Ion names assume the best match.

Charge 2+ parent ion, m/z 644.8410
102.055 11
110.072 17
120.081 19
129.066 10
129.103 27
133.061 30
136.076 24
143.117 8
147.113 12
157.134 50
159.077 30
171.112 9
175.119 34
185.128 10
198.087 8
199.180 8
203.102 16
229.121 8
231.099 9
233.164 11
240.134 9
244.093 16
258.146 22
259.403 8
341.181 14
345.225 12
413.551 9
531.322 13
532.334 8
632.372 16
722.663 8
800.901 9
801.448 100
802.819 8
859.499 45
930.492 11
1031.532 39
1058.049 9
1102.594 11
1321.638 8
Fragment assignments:
y1 +R: 175.119
y7: 801.448
y8 +E: 930.492
y9 +T: 1031.532
b2 +TG: 159.077
b3 +V: 258.146
b3-H2O: 240.134
b4-H2O: 341.181
imm E: 102.055
Sequence: TGVTEPTSDILR (90%)
Mods: none
Calculated mass: 1287.6670 Da
Error: +0.3 ppm
Matched intensity: 37%
Residues whose order the peaks leave open: T1-G2, P6-L11

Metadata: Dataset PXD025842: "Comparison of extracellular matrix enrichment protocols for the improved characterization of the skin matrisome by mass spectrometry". Sample source (organism): Mus musculus. Sample details: material: back skin; extract: enzymatic decellularization (phospholipase A2). Cleaved with trypsin. Note that the instrument was Q Exactive HF.